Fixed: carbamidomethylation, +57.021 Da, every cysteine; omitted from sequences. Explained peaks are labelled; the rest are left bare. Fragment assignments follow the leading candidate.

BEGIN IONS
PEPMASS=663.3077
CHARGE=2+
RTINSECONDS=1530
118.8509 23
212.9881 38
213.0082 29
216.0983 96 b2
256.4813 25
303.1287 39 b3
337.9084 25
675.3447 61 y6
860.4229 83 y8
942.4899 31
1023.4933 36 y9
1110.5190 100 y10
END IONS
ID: SQSYGQGSDQIR (90%)
Formula: C53H84N18O22
Share of listed intensity explained: 71%
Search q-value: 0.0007
Protein: Type VII secretion system extracellular protein A (esxA, Q99WU4)
Stretches of unproven order: S1-Q2, G5-Q6, G7-R12

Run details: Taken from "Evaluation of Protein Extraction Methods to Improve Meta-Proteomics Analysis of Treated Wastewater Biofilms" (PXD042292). Proteolysis: trypsin. Spectra from Q Exactive HF.